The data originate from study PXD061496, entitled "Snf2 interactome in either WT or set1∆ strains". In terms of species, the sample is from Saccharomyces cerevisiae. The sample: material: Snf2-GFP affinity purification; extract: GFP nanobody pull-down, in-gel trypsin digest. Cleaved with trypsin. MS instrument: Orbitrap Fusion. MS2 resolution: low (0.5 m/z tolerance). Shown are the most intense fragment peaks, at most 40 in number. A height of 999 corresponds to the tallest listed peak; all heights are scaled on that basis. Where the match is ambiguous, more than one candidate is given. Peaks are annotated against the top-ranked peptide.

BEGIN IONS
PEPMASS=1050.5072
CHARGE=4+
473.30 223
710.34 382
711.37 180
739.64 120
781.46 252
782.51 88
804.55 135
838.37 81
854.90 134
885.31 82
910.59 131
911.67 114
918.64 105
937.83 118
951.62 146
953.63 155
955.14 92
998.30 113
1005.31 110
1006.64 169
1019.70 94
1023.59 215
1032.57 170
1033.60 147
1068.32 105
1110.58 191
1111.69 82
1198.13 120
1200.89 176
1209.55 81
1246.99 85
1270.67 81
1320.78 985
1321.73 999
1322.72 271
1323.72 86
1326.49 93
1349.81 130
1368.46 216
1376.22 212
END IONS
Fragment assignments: 710.34 (y5), 781.46 (y6 +A), 910.59 (y7 +E), 1023.59 (y8 +I), 1110.58 (y9 +S), 1320.78 (y11 +PI), 1246.99 (y22++), 473.30 (b4), 1376.22 (b25++), 953.63 (y16++ or y25+++), 711.37 (y5 M+1), 782.51 (y6 M+1), 1111.69 (y9 M+1), 1321.73 (y11 M+1)
ID: NPFNKPNIETGENHN[Deamidated]GQSISNENDVKPISIEAPQFYR, 40%; else NPFNKPNIETGENHNGQSISN[Deamidated]ENDVKPISIEAPQFYR, 20%; else NPFNKPNIETGENHNGQSISNEN[Deamidated]DVKPISIEAPQFYR, 5%; else NPFNKPNIETGEN[Deamidated]HNGQSISNENDVKPISIEAPQFYR, 5%
Neutral mass: 4198.000 Da